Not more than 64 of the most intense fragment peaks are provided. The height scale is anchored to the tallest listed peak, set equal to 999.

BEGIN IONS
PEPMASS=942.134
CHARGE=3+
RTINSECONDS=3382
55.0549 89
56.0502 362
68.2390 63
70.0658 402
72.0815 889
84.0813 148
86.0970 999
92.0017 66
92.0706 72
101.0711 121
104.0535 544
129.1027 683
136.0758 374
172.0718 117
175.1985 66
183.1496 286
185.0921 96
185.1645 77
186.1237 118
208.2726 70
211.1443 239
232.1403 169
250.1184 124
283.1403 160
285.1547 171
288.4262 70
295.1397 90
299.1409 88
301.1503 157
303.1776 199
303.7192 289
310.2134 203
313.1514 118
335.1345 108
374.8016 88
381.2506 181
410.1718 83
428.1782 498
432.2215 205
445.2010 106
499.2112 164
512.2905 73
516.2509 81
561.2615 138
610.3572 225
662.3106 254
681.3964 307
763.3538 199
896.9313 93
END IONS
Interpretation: DGKPIVAPSQDMVIGNYYLTTEEAGR (prob. 90%)
Theoretical neutral mass: 2823.3749 Da | Intensity explained: 73%
What each peak is: 232.1403 [y2], 303.1776 [y3], 432.2215 [y4], 561.2615 [y5], 662.3106 [y6], 763.3538 [y7], 301.1503 [b3], 610.3572 [b6], 681.3964 [b7], 283.1403 [b3-18], 172.0718 [int(GN)], 183.1496 [int(PI-28)], 185.0921 [int(PS)], 186.1237 [int(GK)], 211.1443 [int(PI)], 285.1547 [int(IGN)], 295.1397 [int(PSQ-18)], 310.2134 [int(PIV)], 313.1514 [int(PSQ)], 335.1345 [int(GNY)], 381.2506 [int(PIVA)], 428.1782 [int(PSQD)], 70.0658 [P immonium], 72.0815 [V immonium], 84.0813 [K-17 immonium], 86.0970 [L/I immonium], 101.0711 [Q immonium], 104.0535 [M immonium], 136.0758 [Y immonium]

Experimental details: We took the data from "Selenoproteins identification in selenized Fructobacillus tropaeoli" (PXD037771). The origin of the sample is Fructobacillus tropaeoli. Sample conditions: strain: CRL 2034; material: cell-free extract; medium: MRSf; time: 24 h growth; extract: size-exclusion chromatography selenium peak fraction, trypsin digest. The sample was digested using trypsin. Instrument: Q Exactive HF (fragmentation by HCD).